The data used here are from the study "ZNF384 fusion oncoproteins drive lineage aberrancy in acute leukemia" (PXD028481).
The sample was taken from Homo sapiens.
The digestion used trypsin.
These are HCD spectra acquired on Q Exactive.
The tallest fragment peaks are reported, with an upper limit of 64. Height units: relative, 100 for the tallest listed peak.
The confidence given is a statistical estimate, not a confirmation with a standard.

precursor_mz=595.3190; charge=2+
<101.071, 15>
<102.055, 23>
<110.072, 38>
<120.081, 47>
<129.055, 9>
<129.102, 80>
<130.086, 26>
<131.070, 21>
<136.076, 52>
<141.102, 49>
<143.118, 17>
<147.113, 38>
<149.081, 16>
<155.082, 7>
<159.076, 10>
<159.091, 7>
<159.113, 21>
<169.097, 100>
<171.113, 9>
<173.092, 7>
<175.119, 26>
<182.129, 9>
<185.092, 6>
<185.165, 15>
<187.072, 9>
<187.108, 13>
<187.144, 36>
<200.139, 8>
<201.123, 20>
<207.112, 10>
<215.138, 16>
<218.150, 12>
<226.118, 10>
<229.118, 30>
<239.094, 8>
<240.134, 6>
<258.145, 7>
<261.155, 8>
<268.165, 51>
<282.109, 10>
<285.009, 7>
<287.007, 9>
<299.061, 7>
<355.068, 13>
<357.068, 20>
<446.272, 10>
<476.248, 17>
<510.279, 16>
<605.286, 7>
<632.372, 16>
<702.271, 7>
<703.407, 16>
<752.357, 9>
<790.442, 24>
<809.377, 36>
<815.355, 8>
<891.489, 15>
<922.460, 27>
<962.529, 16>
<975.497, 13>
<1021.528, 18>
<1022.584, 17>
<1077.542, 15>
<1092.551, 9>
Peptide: PAVLGFEGSANK
Conf.: fairly high, 90%
Modifications: none
Monoisotopic mass: 1188.6139 Da
Error: +8.0 ppm
Backbone bonds with an ion: 8 of 11
Source protein: tRNA N6-adenosine threonylcarbamoyltransferase (OSGEP, Q9NPF4)
Protein's organism: Homo sapiens
Order not fixed by the main ion series: P1-A2, G8-A10
Explained peaks: 147.113 is y1 +K, 261.155 is y2 +N, 476.248 is y5 +GSA, 605.286 is y6 +E, 752.357 is y7 +F, 809.377 is y8 +G, 922.460 is y9 +L, 1021.528 is y10 +V, 169.097 is b2 +PA, 268.165 is b3 +V, 129.102 is y1-H2O, 130.086 is y1-NH3, 141.102 is a2, 102.055 is imm(E), 120.081 is imm(F)